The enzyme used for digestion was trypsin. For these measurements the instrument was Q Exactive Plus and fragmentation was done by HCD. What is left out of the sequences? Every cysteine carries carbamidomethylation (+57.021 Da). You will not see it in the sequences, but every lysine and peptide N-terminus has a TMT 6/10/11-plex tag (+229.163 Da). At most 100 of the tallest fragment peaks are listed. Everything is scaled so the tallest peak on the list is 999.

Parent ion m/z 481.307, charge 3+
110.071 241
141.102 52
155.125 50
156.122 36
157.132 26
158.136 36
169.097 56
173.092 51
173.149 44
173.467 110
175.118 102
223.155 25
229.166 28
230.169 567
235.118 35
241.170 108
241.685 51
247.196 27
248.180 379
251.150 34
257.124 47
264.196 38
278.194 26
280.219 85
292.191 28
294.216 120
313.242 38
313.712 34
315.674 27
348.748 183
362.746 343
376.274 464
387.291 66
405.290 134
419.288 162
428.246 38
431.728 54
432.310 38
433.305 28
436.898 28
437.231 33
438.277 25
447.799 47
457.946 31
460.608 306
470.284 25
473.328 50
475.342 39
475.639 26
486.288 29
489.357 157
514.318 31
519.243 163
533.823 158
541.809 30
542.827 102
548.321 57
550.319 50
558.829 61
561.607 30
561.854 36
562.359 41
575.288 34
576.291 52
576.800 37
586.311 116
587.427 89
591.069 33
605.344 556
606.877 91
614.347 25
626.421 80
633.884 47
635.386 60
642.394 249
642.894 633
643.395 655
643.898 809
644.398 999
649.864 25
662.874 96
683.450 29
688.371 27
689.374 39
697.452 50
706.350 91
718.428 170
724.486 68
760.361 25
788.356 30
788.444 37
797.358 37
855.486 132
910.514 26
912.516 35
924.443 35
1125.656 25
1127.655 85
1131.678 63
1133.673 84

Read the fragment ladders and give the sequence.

The neutral mass is 1440.899 Da for the 3+ precursor at m/z 481.307.

The y ladder begins at 19.018 (water plus a proton) and is read from the C-terminus:
y1 376.274: +357.256 = K(+229.16)
y3 548.321: +172.047 = a gap that fits D + G (order open)
y4 605.344: +57.023 = G
y5 718.428: +113.084 = L/I
y6 855.486: +137.058 = H
MH+ minus the last y ion: 586.42 = K(+229.16) with the terminal +229.16

Reading the b ions from the N-terminus, with a proton (1.007) as the start:
b1 587.427: +586.420 = K(+229.16) with the terminal +229.16
b2 724.486: +137.059 = H

From these steps alone: KHLG<172.047>K. L stands for leucine or isoleucine, which have the same mass.

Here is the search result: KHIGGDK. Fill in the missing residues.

GD accounts for the 172.047 gap (calc. 172.048).
Total: 1440.902 Da calculated, 1440.899 Da from the precursor.

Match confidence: very high, 98%
Peaks accounted for: 110.07 -> immonium H, 230.17 -> intact tag, 294.22 -> b1^2, 362.75 -> b2^2, 376.27 -> y1, 419.29 -> b3^2, 428.25 -> y6^2, 447.80 -> b4^2, 533.82 -> b6^2, 548.32 -> y3, 587.43 -> b1, 605.34 -> y4, 718.43 -> y5, 724.49 -> b2, 855.49 -> y6